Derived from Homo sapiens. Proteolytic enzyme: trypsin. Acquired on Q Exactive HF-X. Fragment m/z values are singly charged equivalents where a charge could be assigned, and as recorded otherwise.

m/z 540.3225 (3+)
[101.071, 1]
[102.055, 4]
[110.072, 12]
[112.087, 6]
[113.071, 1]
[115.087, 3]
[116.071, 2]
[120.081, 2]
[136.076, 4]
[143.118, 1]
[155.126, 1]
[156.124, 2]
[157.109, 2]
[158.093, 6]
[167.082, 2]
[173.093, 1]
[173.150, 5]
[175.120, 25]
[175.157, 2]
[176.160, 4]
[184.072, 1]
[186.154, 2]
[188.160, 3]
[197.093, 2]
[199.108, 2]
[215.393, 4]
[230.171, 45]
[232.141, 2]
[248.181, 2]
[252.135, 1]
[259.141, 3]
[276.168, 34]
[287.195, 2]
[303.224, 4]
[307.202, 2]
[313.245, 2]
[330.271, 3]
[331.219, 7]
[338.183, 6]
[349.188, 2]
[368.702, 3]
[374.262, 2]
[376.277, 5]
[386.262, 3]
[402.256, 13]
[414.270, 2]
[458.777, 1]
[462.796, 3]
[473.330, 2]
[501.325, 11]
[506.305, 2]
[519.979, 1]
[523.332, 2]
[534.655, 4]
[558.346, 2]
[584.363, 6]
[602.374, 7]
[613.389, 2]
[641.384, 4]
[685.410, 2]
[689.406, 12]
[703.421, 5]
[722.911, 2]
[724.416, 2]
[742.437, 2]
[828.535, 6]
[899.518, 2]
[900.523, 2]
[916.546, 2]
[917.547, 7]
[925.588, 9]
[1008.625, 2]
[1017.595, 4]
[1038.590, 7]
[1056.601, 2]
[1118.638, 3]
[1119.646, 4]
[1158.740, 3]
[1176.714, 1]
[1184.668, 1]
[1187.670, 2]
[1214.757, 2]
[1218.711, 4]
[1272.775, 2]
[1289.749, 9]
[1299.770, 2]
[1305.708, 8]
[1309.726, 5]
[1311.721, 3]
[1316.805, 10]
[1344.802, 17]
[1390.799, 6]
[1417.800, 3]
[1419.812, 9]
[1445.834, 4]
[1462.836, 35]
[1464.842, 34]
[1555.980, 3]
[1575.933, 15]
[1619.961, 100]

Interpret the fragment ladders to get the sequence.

The precursor has m/z 540.3225 and charge 3+, which gives a neutral mass of 1617.946 Da.

y-ion series, C-terminus onward, starting at 19.018 (water plus a proton):
y1 175.120: +156.102 = R
y2 276.168: +101.048 = T
y 916.546: +640.378 = a gap, left open
y 1017.595: +101.049 = T
y 1118.638: +101.043 = T
The whole peptide (MH+) lies 500.31 above the last y ion, matching a gap, left open

Series: b; read from: N-terminus; start: a proton (1.007):
b1 331.219: +330.212 = T with the terminal +229.16
b2 402.256: +71.037 = A
b3 501.325: +99.069 = V
b4 602.374: +101.049 = T
b5 703.421: +101.047 = T
b 1214.757: +511.336 = a gap, left open
Interval from the last b ion to the full peptide (MH+ less H2O): 386.19 = a gap, left open

From b 1214.757, y 276.168 and the neutral mass: 129.04 = E

Putting the steps together: (+229.16)-TAVTT(511.336 Da)ETR. This is not a full sequence.

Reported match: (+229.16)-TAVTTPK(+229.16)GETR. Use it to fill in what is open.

Gap 511.336 -> PK(+229.16)G (511.332)
Whole peptide: calculated 1617.946 Da, measured 1617.946.

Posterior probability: 0.99
Fragment annotation:
102.055 imm E
112.087 imm R-NH3
157.109 y1-H2O+
158.093 y1-NH3+
175.120 y1+
230.171 cleaved tag
259.141 y2-NH3+
276.168 y2+
303.224 a1+
331.219 b1+
374.262 a2+
402.256 b2+
458.777 y6++
473.330 a3+
501.325 b3+
584.363 b4-H2O+
602.374 b4+
613.389 internal TPK(+229.16)G
641.384 internal PK(+229.16)GE
685.410 b5-H2O+
703.421 b5+
742.437 internal PK(+229.16)GET
899.518 y6-NH3+
916.546 y6+
1017.595 y7+
1118.638 y8+
1214.757 b8+